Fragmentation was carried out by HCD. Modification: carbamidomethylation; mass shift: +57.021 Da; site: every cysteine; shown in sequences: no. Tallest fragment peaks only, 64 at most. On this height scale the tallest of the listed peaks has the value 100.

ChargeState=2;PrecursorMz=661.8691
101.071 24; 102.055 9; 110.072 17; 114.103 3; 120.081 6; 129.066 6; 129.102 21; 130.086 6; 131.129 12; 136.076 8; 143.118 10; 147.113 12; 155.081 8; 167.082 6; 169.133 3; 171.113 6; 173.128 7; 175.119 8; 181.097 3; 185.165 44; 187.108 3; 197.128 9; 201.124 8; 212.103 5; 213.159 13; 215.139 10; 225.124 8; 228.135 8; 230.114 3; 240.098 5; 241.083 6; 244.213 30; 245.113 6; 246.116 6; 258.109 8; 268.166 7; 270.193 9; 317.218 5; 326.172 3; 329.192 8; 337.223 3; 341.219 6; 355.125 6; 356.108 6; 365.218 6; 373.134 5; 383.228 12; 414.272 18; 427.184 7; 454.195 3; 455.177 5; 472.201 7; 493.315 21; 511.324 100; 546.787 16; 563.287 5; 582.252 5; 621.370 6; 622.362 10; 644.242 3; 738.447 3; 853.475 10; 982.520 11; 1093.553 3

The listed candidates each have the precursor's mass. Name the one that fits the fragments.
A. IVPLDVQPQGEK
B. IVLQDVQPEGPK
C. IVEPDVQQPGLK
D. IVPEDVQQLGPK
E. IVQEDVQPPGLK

It's E: IVQEDVQPPGLK. Matched fragment ions of the b and y series: 2 for A, 2 for B, 4 for C, 3 for D and 9 for E.

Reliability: 99%
Interpreted peaks:
  147.113 y1
  317.218 y3
  414.272 y4
  511.324 y5
  738.447 y7
  853.475 y8
  982.520 y9
  213.159 b2
  341.219 b3
  129.102 y1-18
  130.086 y1-17
  622.362 y6-17
  1093.553 y10-17
  546.787 y10-18^2
  185.165 a2
  268.166 PGL internal
  355.125 QED-18 internal
  365.218 PPGL internal
  373.134 QED internal
  472.201 VQED internal
  101.071 Imm-Q
  102.055 Imm-E